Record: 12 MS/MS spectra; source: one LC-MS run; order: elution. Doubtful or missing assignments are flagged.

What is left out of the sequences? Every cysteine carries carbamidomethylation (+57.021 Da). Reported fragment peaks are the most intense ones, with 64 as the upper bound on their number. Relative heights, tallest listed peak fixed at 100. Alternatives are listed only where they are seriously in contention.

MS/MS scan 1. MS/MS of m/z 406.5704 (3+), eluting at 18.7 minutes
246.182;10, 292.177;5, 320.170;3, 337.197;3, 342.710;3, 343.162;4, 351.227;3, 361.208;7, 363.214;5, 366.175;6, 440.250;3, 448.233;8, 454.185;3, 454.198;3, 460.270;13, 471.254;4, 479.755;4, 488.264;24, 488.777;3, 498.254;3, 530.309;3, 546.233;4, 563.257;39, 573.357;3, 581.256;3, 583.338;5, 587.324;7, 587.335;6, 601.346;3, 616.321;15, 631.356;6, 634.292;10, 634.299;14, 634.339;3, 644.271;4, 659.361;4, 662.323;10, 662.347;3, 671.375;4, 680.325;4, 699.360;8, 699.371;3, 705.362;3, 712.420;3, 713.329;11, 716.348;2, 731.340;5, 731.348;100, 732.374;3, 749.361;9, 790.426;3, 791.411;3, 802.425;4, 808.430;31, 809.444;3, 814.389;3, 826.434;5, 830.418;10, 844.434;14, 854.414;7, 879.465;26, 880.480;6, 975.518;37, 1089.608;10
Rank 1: unassigned

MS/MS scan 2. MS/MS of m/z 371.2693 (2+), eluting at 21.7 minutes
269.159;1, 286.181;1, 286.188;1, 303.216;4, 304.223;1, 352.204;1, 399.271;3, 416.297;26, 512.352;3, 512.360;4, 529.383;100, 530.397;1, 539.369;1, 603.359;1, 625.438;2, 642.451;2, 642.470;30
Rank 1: no confident match

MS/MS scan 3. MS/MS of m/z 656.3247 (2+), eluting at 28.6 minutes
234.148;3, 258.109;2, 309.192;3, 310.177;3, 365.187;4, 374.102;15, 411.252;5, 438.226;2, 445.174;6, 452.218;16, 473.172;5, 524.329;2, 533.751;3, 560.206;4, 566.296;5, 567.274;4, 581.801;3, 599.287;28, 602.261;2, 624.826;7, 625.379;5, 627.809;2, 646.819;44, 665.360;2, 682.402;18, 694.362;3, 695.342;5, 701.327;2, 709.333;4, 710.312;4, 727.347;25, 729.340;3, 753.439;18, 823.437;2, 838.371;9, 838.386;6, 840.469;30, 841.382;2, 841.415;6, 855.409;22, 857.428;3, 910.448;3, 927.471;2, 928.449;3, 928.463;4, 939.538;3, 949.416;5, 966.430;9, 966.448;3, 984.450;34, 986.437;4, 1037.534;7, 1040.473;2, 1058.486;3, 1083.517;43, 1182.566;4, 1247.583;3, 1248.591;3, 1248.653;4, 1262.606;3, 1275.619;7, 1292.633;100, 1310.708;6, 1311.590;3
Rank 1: QVVEQQFSMSK as its M+1 isotope
How sure: 90%
Interpreted peaks:
234.148;3 = y2, 258.109;2 = internal EQ, 309.192;3 = b3-H2O, 310.177;3 = b3-NH3, 365.187;4 = y3, 374.102;15 = ?, 411.252;5 = ?, 438.226;2 = ?, 445.174;6 = ?, 452.218;16 = y4, 473.172;5 = ?, 524.329;2 = ?, 533.751;3 = y9-NH3^2, 560.206;4 = ?, 566.296;5 = b5-H2O, 567.274;4 = b5-NH3, 581.801;3 = ?, 599.287;28 = y5, 602.261;2 = ?, 624.826;7 = ?, 625.379;5 = ?, 627.809;2 = ?, 646.819;44 = prec-H2O^2, 665.360;2 = ?, 682.402;18 = ?, 694.362;3 = ?, 695.342;5 = b6-NH3, 701.327;2 = ?, 709.333;4 = y6-H2O, 710.312;4 = ?, 727.347;25 = y6, 729.340;3 = ?, 753.439;18 = ?, 823.437;2 = ?, 838.371;9 = y7-NH3, 838.386;6 = ?, 840.469;30 = ?, 841.382;2 = ?, 841.415;6 = ?, 855.409;22 = y7, 857.428;3 = ?, 910.448;3 = ?, 927.471;2 = ?, 928.449;3 = b8-H2O, 928.463;4 = ?, 939.538;3 = ?, 949.416;5 = ?, 966.430;9 = y8-H2O, 966.448;3 = ?, 984.450;34 = y8, 986.437;4 = ?, 1037.534;7 = ?, 1040.473;2 = ?, 1058.486;3 = ?, 1083.517;43 = y9, 1182.566;4 = ?, 1247.583;3 = ?, 1248.591;3 = ?, 1248.653;4 = ?, 1262.606;3 = ?, 1275.619;7 = ?, 1292.633;100 = ?, 1310.708;6 = ?, 1311.590;3 = ?

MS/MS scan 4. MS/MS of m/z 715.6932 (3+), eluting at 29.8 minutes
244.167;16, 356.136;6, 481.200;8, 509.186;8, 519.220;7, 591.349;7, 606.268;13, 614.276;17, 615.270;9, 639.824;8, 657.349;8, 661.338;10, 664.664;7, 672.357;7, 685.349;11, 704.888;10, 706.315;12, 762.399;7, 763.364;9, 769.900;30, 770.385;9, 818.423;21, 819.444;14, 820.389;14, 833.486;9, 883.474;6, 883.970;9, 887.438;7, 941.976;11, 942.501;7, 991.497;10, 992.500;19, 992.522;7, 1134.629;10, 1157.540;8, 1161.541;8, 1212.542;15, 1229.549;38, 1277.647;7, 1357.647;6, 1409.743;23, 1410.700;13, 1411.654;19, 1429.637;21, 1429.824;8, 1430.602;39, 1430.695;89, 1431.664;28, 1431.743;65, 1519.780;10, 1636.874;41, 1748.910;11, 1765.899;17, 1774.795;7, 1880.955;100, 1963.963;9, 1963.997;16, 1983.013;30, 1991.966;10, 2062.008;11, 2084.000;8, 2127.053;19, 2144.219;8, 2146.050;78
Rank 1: unidentified

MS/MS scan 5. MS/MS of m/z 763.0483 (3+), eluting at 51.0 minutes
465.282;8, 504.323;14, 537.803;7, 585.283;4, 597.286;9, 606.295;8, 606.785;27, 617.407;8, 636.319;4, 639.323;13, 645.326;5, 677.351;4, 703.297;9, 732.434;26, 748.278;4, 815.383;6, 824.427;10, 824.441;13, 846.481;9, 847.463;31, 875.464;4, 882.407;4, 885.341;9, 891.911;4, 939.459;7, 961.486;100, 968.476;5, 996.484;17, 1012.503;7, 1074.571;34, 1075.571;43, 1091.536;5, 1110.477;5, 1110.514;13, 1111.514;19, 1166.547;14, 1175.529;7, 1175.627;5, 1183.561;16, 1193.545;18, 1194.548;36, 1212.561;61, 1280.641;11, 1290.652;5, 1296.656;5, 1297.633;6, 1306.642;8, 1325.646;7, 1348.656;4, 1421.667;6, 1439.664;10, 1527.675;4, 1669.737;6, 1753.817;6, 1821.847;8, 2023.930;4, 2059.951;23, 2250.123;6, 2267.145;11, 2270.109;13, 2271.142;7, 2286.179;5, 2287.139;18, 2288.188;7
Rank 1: VKISM[Oxidation]ENYMKEAQPPYSQK
How sure: 30%
Lower-ranked matches: DISQEFLTGDYSWRIIESK [25%]; VKISMENYM[Oxidation]KEAQPPYSQK [5%]
Interpreted peaks for the leading candidate:
465.282;8 = ?, 504.323;14 = ?, 537.803;7 = ?, 585.283;4 = ?, 597.286;9 = ?, 606.295;8 = ?, 606.785;27 = ?, 617.407;8 = ?, 636.319;4 = ?, 639.323;13 = ?, 645.326;5 = ?, 677.351;4 = ?, 703.297;9 = ?, 732.434;26 = ?, 748.278;4 = ?, 815.383;6 = ?, 824.427;10 = ?, 824.441;13 = ?, 846.481;9 = ?, 847.463;31 = ?, 875.464;4 = ?, 882.407;4 = ?, 885.341;9 = ?, 891.911;4 = ?, 939.459;7 = ?, 961.486;100 = ?, 968.476;5 = ?, 996.484;17 = ?, 1012.503;7 = ?, 1074.571;34 = ?, 1075.571;43 = ?, 1091.536;5 = ?, 1110.477;5 = ?, 1110.514;13 = ?, 1111.514;19 = ?, 1166.547;14 = ?, 1175.529;7 = ?, 1175.627;5 = y10, 1183.561;16 = ?, 1193.545;18 = ?, 1194.548;36 = ?, 1212.561;61 = ?, 1280.641;11 = ?, 1290.652;5 = ?, 1296.656;5 = ?, 1297.633;6 = ?, 1306.642;8 = y11, 1325.646;7 = ?, 1348.656;4 = ?, 1421.667;6 = ?, 1439.664;10 = ?, 1527.675;4 = ?, 1669.737;6 = ?, 1753.817;6 = ?, 1821.847;8 = ?, 2023.930;4 = ?, 2059.951;23 = y17, 2250.123;6 = ?, 2267.145;11 = ?, 2270.109;13 = ?, 2271.142;7 = ?, 2286.179;5 = ?, 2287.139;18 = ?, 2288.188;7 = ?

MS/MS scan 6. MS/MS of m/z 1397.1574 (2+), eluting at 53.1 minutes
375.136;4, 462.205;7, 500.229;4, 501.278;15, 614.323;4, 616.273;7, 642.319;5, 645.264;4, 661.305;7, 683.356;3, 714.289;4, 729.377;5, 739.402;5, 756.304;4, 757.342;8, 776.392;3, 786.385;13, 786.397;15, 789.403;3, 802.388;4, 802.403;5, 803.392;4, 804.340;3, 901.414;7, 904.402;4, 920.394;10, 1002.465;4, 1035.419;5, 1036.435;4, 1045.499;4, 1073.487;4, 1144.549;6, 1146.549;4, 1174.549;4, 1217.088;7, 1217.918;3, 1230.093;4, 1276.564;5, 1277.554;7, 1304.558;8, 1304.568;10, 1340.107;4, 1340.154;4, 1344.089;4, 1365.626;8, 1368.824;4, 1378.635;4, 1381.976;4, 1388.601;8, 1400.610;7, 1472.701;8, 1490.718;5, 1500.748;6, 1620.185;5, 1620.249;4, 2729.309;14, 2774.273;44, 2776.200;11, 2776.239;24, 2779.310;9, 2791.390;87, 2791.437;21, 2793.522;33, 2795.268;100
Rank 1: unknown
Several fragments fit a peptide of similar m/z: NM[Oxidation]VTGAAQMDGAILVCAATDGPMPQTR (2+), giving b4 462.205, y4 501.278, y7 786.397, y8 901.414, b9 920.394, y9 1002.465, b10 1035.419, y11 1144.549, b13 1276.564, y12 1304.568

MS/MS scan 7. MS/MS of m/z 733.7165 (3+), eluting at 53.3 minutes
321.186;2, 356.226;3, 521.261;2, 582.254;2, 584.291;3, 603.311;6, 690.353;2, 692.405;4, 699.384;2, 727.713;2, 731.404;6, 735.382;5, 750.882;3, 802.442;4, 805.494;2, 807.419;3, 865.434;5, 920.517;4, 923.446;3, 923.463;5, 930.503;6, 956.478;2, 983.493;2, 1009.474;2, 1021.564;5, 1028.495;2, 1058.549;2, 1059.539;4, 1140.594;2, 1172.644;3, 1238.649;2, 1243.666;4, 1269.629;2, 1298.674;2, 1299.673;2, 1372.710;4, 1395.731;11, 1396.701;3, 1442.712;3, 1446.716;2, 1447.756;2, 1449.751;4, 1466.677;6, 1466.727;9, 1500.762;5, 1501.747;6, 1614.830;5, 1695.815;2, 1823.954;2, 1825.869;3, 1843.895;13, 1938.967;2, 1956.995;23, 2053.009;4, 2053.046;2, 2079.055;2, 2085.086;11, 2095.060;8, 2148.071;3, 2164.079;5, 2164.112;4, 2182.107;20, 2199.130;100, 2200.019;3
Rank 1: no confident match
Several fragments fit a peptide of similar m/z: APNYTDISIFLGR (2+), giving y6 692.405, y7 805.494, y8 920.517, y9 1021.564, y11 1298.674, y12 1395.731

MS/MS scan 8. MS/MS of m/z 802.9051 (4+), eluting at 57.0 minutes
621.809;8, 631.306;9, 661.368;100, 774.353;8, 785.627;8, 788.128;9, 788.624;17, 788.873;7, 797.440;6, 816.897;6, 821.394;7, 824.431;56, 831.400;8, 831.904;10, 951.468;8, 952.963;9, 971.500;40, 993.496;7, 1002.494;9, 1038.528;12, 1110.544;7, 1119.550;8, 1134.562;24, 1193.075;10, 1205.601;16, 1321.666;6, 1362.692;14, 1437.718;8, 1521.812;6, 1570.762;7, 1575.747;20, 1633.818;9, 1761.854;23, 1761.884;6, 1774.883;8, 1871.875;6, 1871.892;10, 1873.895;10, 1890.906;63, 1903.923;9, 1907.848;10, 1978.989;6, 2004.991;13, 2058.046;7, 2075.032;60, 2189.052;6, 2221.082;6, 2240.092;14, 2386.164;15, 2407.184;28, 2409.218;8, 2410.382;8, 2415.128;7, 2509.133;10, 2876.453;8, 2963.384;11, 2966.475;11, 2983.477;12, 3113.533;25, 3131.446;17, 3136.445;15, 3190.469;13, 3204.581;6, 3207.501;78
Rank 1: no reliable match
Several fragments fit a peptide of similar m/z: EGIHAQQKEPMIGVNQELAYFYPELFR (4+), giving y5 661.368, y6 824.431, y7 971.500, y8 1134.562, y9 1205.601, b12 1362.692

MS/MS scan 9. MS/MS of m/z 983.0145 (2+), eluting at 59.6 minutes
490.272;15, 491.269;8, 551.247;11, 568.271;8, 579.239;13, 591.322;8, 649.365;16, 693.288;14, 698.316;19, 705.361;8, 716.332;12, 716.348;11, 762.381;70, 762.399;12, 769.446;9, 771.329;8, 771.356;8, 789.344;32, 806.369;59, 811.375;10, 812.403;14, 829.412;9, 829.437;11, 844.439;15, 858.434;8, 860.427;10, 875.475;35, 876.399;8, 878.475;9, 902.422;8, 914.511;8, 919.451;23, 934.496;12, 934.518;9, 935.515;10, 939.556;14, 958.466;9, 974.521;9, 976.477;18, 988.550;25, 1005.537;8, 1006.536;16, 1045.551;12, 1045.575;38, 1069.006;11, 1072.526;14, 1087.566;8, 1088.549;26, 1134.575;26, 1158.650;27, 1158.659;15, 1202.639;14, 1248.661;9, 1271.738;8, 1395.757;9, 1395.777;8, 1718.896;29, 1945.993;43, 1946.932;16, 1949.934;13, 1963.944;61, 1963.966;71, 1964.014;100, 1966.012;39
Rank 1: no confident match
Several fragments fit a peptide of similar m/z: QNPVEFIEAGDIGAAVGFK (2+), giving b5 568.271, y7 649.365, y10 934.496, y11 1005.537, y12 1134.575

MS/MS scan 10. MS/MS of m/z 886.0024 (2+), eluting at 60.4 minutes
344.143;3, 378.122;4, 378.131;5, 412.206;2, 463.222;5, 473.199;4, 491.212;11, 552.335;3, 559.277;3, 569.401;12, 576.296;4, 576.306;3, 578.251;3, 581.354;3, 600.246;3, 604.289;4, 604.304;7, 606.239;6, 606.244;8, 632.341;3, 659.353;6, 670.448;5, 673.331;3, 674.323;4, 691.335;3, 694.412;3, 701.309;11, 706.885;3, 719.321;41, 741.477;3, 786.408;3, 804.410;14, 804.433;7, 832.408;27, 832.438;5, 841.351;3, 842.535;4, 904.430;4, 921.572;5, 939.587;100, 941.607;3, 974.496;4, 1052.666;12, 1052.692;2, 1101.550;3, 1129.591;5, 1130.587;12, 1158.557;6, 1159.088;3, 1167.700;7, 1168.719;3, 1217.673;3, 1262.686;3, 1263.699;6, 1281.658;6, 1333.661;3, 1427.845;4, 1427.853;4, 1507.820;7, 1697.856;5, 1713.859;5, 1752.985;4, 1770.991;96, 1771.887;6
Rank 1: GYIELKELTKNIGHR
How sure: 30%
Interpreted peaks:
344.143;3 = ?, 378.122;4 = ?, 378.131;5 = ?, 412.206;2 = ?, 463.222;5 = b4, 473.199;4 = ?, 491.212;11 = ?, 552.335;3 = ?, 559.277;3 = ?, 569.401;12 = ?, 576.296;4 = ?, 576.306;3 = b5, 578.251;3 = ?, 581.354;3 = ?, 600.246;3 = ?, 604.289;4 = ?, 604.304;7 = ?, 606.239;6 = ?, 606.244;8 = ?, 632.341;3 = ?, 659.353;6 = ?, 670.448;5 = ?, 673.331;3 = ?, 674.323;4 = ?, 691.335;3 = ?, 694.412;3 = ?, 701.309;11 = ?, 706.885;3 = ?, 719.321;41 = ?, 741.477;3 = ?, 786.408;3 = ?, 804.410;14 = ?, 804.433;7 = ?, 832.408;27 = ?, 832.438;5 = ?, 841.351;3 = ?, 842.535;4 = ?, 904.430;4 = ?, 921.572;5 = ?, 939.587;100 = ?, 941.607;3 = ?, 974.496;4 = ?, 1052.666;12 = ?, 1052.692;2 = ?, 1101.550;3 = ?, 1129.591;5 = ?, 1130.587;12 = ?, 1158.557;6 = ?, 1159.088;3 = ?, 1167.700;7 = ?, 1168.719;3 = ?, 1217.673;3 = ?, 1262.686;3 = ?, 1263.699;6 = ?, 1281.658;6 = ?, 1333.661;3 = ?, 1427.845;4 = ?, 1427.853;4 = ?, 1507.820;7 = ?, 1697.856;5 = ?, 1713.859;5 = ?, 1752.985;4 = ?, 1770.991;96 = prec, 1771.887;6 = ?

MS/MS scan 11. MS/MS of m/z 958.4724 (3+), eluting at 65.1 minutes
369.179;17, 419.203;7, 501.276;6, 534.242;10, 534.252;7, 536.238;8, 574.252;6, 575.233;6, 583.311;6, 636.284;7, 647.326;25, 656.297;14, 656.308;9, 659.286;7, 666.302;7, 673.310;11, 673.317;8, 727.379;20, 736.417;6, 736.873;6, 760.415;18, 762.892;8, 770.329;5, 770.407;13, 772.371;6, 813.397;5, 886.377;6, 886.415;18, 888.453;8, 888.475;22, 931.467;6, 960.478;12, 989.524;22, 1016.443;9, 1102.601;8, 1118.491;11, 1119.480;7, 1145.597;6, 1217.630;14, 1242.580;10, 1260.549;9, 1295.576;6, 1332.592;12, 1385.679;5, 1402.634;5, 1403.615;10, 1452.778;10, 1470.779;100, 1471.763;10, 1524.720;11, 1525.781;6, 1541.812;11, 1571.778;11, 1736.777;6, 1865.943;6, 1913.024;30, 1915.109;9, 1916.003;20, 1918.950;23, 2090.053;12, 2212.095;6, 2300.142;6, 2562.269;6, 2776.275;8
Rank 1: no peptide assigned

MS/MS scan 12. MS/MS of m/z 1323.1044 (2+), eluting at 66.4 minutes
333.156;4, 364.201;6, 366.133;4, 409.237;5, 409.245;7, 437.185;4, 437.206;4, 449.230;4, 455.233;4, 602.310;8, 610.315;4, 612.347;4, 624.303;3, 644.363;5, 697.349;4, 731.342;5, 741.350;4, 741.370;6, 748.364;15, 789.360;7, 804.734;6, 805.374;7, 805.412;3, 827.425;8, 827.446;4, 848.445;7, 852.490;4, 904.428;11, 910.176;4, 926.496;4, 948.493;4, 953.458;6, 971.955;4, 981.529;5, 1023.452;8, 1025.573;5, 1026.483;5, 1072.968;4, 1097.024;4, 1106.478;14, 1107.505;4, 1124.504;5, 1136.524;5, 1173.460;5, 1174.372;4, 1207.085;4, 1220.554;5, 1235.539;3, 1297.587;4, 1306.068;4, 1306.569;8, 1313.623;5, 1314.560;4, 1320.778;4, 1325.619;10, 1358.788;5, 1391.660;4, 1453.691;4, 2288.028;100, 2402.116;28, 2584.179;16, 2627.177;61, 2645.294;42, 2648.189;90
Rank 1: QDIPFFGFTDEQISDYMSNVYK as its M+1 isotope
How sure: 90%
Interpreted peaks:
333.156;4 = ?, 364.201;6 = ?, 366.133;4 = ?, 409.237;5 = ?, 409.245;7 = y3, 437.185;4 = ?, 437.206;4 = b4-NH3, 449.230;4 = ?, 455.233;4 = ?, 602.310;8 = ?, 610.315;4 = y5, 612.347;4 = ?, 624.303;3 = ?, 644.363;5 = ?, 697.349;4 = ?, 731.342;5 = b6-NH3, 741.350;4 = ?, 741.370;6 = y6, 748.364;15 = b6, 789.360;7 = ?, 804.734;6 = ?, 805.374;7 = b7, 805.412;3 = ?, 827.425;8 = ?, 827.446;4 = ?, 848.445;7 = ?, 852.490;4 = ?, 904.428;11 = y7, 910.176;4 = ?, 926.496;4 = ?, 948.493;4 = ?, 953.458;6 = ?, 971.955;4 = ?, 981.529;5 = ?, 1023.452;8 = ?, 1025.573;5 = ?, 1026.483;5 = ?, 1072.968;4 = ?, 1097.024;4 = ?, 1106.478;14 = y9, 1107.505;4 = ?, 1124.504;5 = ?, 1136.524;5 = ?, 1173.460;5 = ?, 1174.372;4 = ?, 1207.085;4 = ?, 1220.554;5 = ?, 1235.539;3 = ?, 1297.587;4 = b11, 1306.068;4 = ?, 1306.569;8 = ?, 1313.623;5 = ?, 1314.560;4 = ?, 1320.778;4 = ?, 1325.619;10 = ?, 1358.788;5 = ?, 1391.660;4 = ?, 1453.691;4 = ?, 2288.028;100 = y19, 2402.116;28 = ?, 2584.179;16 = ?, 2627.177;61 = ?, 2645.294;42 = ?, 2648.189;90 = ?

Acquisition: Source species: Chryseobacterium nematophagum. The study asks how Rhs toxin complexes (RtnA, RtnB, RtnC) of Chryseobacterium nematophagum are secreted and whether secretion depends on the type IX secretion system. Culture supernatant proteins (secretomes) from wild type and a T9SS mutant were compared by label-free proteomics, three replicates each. Sample conditions: material: culture supernatant (secreted proteins); time: overnight culture; extract: TCA precipitation. The proteins had been digested by trypsin. Measured on timsTOF HT.